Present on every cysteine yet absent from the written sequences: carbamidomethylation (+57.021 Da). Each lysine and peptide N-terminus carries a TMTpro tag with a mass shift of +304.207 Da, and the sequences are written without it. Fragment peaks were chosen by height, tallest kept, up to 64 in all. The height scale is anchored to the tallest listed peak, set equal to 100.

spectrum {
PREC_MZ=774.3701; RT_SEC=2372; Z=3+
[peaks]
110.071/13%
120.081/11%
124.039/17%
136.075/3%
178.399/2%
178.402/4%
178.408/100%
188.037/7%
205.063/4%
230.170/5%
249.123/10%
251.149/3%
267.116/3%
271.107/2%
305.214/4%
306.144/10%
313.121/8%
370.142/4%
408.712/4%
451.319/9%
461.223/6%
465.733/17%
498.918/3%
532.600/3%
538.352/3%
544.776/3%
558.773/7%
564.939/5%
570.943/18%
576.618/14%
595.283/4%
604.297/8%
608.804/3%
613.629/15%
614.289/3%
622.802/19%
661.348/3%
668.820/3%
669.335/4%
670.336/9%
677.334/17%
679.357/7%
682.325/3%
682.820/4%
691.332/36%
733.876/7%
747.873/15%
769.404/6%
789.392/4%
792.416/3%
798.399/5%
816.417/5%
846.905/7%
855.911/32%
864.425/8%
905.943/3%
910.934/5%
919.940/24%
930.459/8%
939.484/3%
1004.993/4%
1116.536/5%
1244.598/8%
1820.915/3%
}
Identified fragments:
  313.121 y_2 +M(+15.99)F
  370.142 y_3 +G
  679.357 b_4
  816.417 b_5 +H
  408.712 b_5^2
  930.459 b_6 +N
  465.733 b_6^2
  1116.536 b_7 +W
  558.773 b_7^2
  1244.598 b_8 +Q
  622.802 b_8^2
  691.332 b_9^2 +H
  747.873 b_10^2 +I
  798.399 b_11^2 +T
  855.911 b_12^2 +D
  919.940 b_13^2 +Q
  1004.993 b_15^2 +IG
  249.123 y_2-CH4SO
  306.144 y_3-CH4SO
  661.348 b_4-H2O
  614.289 b_8-NH3^2
  682.325 b_9-H2O^2
  682.820 b_9-NH3^2
  789.392 b_11-H2O^2
  846.905 b_12-H2O^2
  910.934 b_13-H2O^2
  205.063 internal GM(+15.99)
  251.149 internal HI
  110.071 imm. H
  120.081 imm. F
  305.214 tag ion
First choice: EGSTHNWQHITDQIGM(+15.99)F, firm, 99%
Mods: oxidation on M16
Chemical formula: C95[13C]7H150N26[15N]2O32S
Monoisotopic mass: 2320.0867 Da
Share of listed intensity explained: 49%
Backbone bonds with an ion: 12 of 16
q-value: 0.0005
Taxon: Homo sapiens
Observed mass: 2320.088 Da

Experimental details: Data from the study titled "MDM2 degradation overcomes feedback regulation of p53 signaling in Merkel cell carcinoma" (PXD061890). The sample derives from Homo sapiens. Proteins were cut into peptides with trypsin. Spectra from Orbitrap Fusion Lumos, fragmentation method HCD.